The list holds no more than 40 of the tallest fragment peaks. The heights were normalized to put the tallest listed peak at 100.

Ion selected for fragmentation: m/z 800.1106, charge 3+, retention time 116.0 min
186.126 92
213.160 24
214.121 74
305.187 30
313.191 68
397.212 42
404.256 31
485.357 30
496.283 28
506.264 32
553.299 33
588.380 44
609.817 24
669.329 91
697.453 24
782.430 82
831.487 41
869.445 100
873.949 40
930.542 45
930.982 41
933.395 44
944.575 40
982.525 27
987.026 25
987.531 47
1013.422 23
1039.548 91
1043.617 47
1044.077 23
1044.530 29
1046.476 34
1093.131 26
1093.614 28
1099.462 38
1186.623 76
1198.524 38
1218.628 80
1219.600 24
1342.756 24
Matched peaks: 485.357 = y4 | 831.487 = y8 | 944.575 = y9 | 873.949 = y16²⁺ | 987.026 = y18²⁺ | 214.121 = b2 | 313.191 = b3 | 1093.614 = b10-H2O | 186.126 = a2 | 987.531 = y18²⁺+i
Candidate: NVVLLLTDDQDEVLGGMTPLKK
Conf.: 0.90
Also possible: none in contention
Explained intensity: 27%
From protein: N-acetylglucosamine-6-sulfatase (GNS, P15586)
Organism: Homo sapiens
Cleavage: one end was not made by the enzyme
Stretches of unproven order: N1-V2, T7-V13, G15-T18, P19-K22

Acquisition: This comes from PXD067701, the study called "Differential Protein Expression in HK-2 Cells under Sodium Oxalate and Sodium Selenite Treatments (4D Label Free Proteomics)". The sample was prepared from Homo sapiens. Sample conditions: strain: HK-2; material: cells. Proteins were subjected to digestion with trypsin. Setup: Q Exactive, HCD.